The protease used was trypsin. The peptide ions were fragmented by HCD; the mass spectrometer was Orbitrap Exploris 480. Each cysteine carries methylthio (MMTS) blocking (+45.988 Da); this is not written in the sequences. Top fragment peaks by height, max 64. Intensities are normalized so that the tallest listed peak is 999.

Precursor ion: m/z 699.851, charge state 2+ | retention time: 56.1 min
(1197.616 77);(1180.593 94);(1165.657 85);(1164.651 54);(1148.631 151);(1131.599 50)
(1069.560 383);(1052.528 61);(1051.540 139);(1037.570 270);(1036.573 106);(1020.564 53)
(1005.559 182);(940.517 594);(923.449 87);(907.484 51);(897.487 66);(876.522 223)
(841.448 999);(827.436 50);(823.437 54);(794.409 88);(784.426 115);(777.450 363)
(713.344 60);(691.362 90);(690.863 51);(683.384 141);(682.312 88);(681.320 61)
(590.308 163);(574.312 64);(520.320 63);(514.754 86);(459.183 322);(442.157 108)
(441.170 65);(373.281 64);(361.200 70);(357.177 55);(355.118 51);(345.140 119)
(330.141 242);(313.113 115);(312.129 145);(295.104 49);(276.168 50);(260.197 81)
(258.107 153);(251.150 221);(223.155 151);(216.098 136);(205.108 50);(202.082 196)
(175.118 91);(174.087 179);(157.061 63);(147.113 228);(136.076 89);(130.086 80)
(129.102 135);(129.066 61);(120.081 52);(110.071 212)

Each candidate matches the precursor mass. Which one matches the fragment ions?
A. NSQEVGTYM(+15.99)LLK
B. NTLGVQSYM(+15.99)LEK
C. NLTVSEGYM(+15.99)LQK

Best fit: A
Counting the matched b and y ions gives 13 for A, 2 for B and 1 for C.

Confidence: very strong, 99%
Peak identities: y7 = 841.448 | y8 = 940.517 | y9 = 1069.560 | y7-CH4SO = 777.450 | b4 = 459.183 | b3 = 330.141 | y1 = 147.113 | y8-CH4SO = 876.522 | b2 = 202.082 | y9-CH4SO = 1005.559 | a2 = 174.087 | y10-H2O++ = 590.308 | int QE = 258.107 | b3-H2O = 312.129 | y5 = 683.384 | y9-H2O = 1051.540 | int SQ = 216.098 | y1-H2O = 129.102 | int SQE = 345.140 | y6 = 784.426 | b3-NH3 = 313.113 | b4-NH3 = 442.157 | y10-NH3 = 1180.593 | immonium Y = 136.076 | y2 = 260.197 | y1-NH3 = 130.086 | y10 = 1197.616 | b4-H2O = 441.170 | y3 = 373.281 | y4 = 520.320 | y9-NH3 = 1052.528 | int QEV = 357.177 | y7-H2O = 823.437